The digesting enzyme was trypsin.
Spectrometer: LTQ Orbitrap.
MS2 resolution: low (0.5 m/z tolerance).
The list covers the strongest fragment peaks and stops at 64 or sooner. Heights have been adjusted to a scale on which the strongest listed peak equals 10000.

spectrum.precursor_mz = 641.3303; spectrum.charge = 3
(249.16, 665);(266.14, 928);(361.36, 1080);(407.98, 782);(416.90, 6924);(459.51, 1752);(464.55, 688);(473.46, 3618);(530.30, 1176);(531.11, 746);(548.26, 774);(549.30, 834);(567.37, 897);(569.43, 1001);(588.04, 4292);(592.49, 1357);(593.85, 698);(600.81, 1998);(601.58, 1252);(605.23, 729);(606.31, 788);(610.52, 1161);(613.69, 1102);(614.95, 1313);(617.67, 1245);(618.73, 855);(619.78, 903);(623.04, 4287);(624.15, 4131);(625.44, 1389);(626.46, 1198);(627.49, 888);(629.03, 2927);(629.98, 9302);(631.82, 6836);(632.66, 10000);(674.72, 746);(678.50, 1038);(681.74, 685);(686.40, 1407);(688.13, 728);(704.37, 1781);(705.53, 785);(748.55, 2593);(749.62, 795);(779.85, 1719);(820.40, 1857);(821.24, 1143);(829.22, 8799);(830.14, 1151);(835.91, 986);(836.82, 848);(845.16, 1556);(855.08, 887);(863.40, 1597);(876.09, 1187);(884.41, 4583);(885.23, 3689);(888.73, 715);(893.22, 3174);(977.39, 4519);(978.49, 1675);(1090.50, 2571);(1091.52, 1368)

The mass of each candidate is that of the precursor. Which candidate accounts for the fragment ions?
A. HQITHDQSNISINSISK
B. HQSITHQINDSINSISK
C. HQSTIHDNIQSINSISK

Option B. The matched b and y ions number 11 for A, 18 for B and 13 for C.

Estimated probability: 0.99
Matched peaks: b2-NH3 = 249.16, b2 = 266.14, b7 2+ = 416.90, b8 2+ = 473.46, b9 2+ or y5-H2O = 530.30, y5 = 548.26, b5-H2O = 549.30, b5 = 567.37, b10 2+ = 588.04, y12 2+ = 678.50, b12 2+ = 688.13, b6 = 704.37, b6 M+1 = 705.53, y7 = 748.55, y7 M+1 = 749.62, y15 2+ = 829.22, b15-H2O 2+ = 835.91, b15 2+ = 845.16, y8 = 863.40, b16 2+ = 888.73, y16 2+ = 893.22, y9 = 977.39, y9 M+1 = 978.49, y10 = 1090.50, y10 M+1 = 1091.52